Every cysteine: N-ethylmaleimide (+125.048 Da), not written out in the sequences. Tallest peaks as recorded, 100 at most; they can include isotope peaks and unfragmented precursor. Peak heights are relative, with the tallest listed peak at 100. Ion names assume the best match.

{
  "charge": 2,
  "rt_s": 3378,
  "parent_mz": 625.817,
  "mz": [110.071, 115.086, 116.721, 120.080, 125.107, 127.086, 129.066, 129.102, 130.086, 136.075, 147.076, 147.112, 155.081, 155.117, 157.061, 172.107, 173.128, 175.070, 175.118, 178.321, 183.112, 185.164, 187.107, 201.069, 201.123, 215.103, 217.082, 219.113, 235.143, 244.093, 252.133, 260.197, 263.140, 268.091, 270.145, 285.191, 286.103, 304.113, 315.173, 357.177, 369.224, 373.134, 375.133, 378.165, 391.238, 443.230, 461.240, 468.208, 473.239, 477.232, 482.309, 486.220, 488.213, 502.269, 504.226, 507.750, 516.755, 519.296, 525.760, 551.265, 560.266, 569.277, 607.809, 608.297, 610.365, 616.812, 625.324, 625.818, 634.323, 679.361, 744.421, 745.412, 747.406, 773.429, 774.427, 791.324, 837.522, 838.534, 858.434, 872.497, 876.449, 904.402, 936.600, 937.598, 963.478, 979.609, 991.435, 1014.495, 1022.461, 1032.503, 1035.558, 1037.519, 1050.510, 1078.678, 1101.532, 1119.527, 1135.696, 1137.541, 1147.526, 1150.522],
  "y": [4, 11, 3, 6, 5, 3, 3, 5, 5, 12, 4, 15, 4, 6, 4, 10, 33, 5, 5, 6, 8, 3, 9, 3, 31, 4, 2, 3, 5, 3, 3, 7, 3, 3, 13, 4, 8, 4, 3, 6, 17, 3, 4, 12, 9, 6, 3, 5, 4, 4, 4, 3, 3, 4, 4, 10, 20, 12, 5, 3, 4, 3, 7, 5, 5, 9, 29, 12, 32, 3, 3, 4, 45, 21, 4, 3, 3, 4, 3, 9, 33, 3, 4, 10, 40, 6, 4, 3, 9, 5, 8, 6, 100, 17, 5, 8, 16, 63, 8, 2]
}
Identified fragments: y9 at 1050.51; y10 at 1137.54; y6 at 747.41; y8 at 963.48; a2 at 173.13; y7 at 876.45; y5 at 634.32; b2 at 201.12; y9-18^2+ at 516.76; y1 at 147.11; b3-18 at 270.15; prec^2+ at 625.82; y4 at 519.30; prec-18^2+ at 616.81; y3 at 391.24; b2-18 at 183.11; SSE-18 internal at 286.10; y10-18 at 1119.53; y2 at 260.20; b4-18 at 357.18; y9^2+ at 525.76; SS internal at 175.07; y9-18 at 1032.50; y1-17 at 130.09; y1-18 at 129.10; SSE internal at 304.11; y4-17 at 502.27; b5 at 504.23; y8-18^2+ at 473.24; DQM internal at 375.13; SS-18 internal at 157.06; y10-18^2+ at 560.27; b9 at 991.44; SS-28 internal at 147.08; DQ internal at 244.09; y7-18 at 858.43; b5-18 at 486.22; y10^2+ at 569.28; IDQM internal at 488.21; SE internal at 217.08
Hits:
  LSSSEIDQMIK: secure
Mods: none
Matched intensity: 60%
Bond coverage: 10 of 10
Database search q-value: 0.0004
Protein: non-chaperonin molecular chaperone ATPase (FGENESH: predicted gene_9.267, A0A0K3CKS4)
Measured neutral mass: 1249.619 Da
Stretches of unproven order: none

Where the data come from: The study's record names Yarrowia lipolytica and Rhodotorula toruloides. The sample: strain: IFO0880; material: cells; method: label-free data-dependent acquisition, Orbitrap Fusion Lumos. Digested with trypsin. Frag. method: HCD.